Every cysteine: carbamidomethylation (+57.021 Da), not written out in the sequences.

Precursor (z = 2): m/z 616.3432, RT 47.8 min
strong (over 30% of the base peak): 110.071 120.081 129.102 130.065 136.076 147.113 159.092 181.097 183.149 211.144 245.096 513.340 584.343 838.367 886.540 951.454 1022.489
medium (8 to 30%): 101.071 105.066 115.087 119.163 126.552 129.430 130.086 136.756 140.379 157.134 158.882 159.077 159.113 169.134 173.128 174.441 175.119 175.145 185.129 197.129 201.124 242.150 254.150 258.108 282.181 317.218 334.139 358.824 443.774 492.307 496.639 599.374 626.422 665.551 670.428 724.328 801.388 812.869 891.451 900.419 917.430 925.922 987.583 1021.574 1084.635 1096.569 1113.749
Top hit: M(+15.99)PTPYLPVGLK - 0.99
Elemental formula: C58H94N12O15S
Monoisotopic mass: 1230.6682 Da
Backbone bonds with an ion: 7 of 10
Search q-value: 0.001
Protein: Conserved protein (Rv1769, O06802)
Location: 336-346
Protein's organism: Mycobacterium tuberculosis
Neutral mass: 1230.672 Da
Order taken from the database: P4-Y5, P7-V8, G9-L10
Annotated peaks: 129.10 y1-H2O; 130.09 y1-NH3; 136.08 imm Y; 147.11 y1; 181.10 b2-CH4SO; 245.10 b2; 254.15 int PVG; 317.22 y3; 443.77 y8++; 513.34 y5; 584.34 parent-CH4SO++; 626.42 y6; 886.54 y8; 987.58 y9; 1021.57 b10-CH4SO; 1084.64 y10

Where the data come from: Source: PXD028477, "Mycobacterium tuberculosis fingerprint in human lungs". Species listed for the study: Homo sapiens and Mycobacterium tuberculosis H37Rv. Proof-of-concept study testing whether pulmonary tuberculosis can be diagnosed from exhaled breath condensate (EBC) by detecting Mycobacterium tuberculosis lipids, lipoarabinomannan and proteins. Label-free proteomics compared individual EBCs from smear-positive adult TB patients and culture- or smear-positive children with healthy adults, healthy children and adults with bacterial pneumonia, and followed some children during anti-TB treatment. Sample conditions: material: exhaled breath condensate; extract: total protein, trypsin digest. Protease for the digest: trypsin. These spectra were measured on Q Exactive HF-X.